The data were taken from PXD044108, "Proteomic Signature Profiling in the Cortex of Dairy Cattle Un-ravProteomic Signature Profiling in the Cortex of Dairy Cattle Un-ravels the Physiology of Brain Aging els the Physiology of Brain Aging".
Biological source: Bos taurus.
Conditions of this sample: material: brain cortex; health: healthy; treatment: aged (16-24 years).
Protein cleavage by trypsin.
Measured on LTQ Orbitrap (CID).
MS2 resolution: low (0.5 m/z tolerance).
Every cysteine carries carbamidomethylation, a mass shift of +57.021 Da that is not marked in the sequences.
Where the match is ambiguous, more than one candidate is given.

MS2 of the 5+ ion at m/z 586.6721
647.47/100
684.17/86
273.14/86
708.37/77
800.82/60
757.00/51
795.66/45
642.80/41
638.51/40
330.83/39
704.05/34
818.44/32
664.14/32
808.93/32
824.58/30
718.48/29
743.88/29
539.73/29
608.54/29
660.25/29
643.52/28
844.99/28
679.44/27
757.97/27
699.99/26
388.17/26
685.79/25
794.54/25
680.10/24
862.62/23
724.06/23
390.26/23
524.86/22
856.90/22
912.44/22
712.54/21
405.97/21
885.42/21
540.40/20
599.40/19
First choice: VPFDAATLHTSTAMAAQ(+0.98)HGMDDDGRGQK, 0.75; alternatively VPFDAATLHTSTAMAAQHGMDDDGRGQ(+0.98)K, 0.05; alternatively anything else, 0.20
The peaks do not settle the modification site.
Neutral mass: 2928.324 Da
Peak assignments for the leading candidate:
m/z 273.14: y5++
m/z 708.37: y13++
m/z 330.83: y6++
m/z 824.58: y24+++
m/z 743.88: y14++
m/z 539.73: y10++
m/z 608.54: y11++
m/z 660.25: y6
m/z 844.99: y16++
m/z 388.17: y7++